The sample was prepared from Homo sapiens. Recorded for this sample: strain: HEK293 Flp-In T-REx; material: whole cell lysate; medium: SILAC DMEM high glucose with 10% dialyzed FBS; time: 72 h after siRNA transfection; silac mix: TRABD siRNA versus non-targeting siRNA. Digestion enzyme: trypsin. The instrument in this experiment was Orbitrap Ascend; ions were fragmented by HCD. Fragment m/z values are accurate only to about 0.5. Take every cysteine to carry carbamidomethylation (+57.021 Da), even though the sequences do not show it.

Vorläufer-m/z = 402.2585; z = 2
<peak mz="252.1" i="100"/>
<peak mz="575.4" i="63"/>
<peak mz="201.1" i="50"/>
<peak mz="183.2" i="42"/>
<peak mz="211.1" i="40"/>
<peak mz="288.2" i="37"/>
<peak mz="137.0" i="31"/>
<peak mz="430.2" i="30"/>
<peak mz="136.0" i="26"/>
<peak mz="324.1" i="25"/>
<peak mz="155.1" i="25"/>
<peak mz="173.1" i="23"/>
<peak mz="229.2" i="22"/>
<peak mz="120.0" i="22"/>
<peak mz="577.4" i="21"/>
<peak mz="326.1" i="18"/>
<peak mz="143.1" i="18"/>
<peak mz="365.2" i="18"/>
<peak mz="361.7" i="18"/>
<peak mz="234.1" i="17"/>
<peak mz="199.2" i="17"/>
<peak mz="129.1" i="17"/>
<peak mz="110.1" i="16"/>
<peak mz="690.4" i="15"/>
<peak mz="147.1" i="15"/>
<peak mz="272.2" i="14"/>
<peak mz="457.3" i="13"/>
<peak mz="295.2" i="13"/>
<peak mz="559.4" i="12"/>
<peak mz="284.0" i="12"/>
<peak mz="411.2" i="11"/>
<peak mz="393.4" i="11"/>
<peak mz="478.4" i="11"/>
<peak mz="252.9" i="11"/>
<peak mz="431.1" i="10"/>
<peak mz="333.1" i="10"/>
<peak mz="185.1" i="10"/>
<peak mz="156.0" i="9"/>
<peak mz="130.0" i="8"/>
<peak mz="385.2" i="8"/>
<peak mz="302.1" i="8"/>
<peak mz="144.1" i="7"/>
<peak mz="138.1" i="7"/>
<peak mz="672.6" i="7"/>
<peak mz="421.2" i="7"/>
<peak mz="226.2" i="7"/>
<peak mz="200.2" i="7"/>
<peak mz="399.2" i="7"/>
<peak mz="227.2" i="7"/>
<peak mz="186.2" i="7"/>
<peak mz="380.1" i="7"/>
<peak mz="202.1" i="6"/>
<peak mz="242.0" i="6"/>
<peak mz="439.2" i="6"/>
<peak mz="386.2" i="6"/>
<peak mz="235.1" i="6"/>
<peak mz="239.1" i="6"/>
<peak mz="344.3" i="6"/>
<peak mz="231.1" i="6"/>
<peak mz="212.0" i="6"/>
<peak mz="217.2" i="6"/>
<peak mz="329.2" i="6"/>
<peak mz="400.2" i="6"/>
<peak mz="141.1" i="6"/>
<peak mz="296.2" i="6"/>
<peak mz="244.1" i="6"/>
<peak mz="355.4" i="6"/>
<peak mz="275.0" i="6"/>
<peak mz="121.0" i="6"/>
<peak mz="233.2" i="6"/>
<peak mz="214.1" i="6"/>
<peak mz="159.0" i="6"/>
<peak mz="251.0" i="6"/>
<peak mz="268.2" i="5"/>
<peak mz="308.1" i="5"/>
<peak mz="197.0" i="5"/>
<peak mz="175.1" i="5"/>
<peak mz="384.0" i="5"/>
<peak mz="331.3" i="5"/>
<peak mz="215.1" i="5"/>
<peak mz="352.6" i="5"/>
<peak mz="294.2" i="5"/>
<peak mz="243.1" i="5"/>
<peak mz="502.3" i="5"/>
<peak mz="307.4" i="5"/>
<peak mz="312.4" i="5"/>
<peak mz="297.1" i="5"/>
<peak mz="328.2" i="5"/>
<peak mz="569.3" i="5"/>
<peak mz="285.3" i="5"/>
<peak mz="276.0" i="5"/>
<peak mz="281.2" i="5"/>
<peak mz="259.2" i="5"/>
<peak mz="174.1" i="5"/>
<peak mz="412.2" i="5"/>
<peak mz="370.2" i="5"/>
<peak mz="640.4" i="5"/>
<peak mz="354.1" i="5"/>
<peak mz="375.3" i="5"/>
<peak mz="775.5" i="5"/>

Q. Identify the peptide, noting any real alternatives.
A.
1) IDPLLPK(+8), probability 0.99

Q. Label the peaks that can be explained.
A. y1-18 137.0 | y1 155.1 | a2 201.1 | b2-18 211.1 | b2 229.2 | y2-18 234.1 | y2 252.1 | y5^2 288.2 | b3-18 308.1 | b3 326.1 | y3 365.2 | precursor-18^2 393.4 | a4 411.2 | b4-18 421.2 | b4 439.2 | y4 478.4 | y5 575.4 | y6 690.4